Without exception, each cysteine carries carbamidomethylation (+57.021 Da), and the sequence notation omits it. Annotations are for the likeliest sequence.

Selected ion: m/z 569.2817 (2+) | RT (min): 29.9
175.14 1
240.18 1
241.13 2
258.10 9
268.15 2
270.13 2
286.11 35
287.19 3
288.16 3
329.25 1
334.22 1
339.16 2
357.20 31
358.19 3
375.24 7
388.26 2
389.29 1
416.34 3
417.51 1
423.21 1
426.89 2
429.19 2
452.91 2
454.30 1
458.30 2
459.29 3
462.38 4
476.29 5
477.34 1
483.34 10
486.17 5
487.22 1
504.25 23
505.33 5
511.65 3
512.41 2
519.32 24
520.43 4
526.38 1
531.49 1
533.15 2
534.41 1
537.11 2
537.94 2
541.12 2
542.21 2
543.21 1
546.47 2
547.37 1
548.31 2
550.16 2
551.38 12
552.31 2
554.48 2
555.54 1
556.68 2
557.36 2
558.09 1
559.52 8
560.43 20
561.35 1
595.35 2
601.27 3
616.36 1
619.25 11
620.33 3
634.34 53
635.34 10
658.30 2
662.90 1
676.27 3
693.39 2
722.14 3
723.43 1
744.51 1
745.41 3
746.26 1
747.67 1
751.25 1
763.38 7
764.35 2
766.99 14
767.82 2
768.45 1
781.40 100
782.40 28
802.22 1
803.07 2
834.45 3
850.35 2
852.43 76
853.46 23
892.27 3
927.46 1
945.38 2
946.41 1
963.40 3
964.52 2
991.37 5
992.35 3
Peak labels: 375.24 [y3+ +SIR], 462.38 [y4+ +S], 519.32 [y5+ +G], 634.34 [y6+ +D], 781.40 [y7+ +F], 852.43 [y8+ +A], 483.34 [y9++ +L], 286.11 [b3+ +DGL], 357.20 [b4+ +A], 504.25 [b5+ +F], 619.25 [b6+ +D], 676.27 [b7+ +G], 963.40 [b10+ +SSI], 834.45 [y8-H2O+], 339.16 [b4-H2O+], 486.17 [b5-H2O+], 601.27 [b6-H2O+], 745.41 [b8-H2O+], 945.38 [b10-H2O+], 258.10 [a3+], 476.29 [a5+], 560.43 [parent-H2O++], 487.22 [b5-H2O+ M+1], 505.33 [b5+ M+1], 520.43 [y5+ M+1], 620.33 [b6+ M+1], 635.34 [y6+ M+1], 746.26 [b8-H2O+ M+1], 782.40 [y7+ M+1], 853.46 [y8+ M+1], 946.41 [b10-H2O+ M+1], 964.52 [b10+ M+1]
Likeliest peptide: DGLAFDGSSIR (prob. 99%)
Modifications: none
Matched intensity: 76%
Source protein: Glutamine synthetase (glnA1, P9WN39)
Organism: Mycobacterium tuberculosis
Order not shown by the fragments: D1-G2, S9-I10

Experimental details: The sample was sourced from Mycobacterium tuberculosis variant bovis BCG. Experimental condition: strain: BCG; material: membrane vesicles; extract: SDS-PAGE in-gel tryptic digest. Protease used: trypsin. Spectrometer: LTQ Orbitrap Velos Pro. The fragment scans are low resolution (about ±0.5 m/z).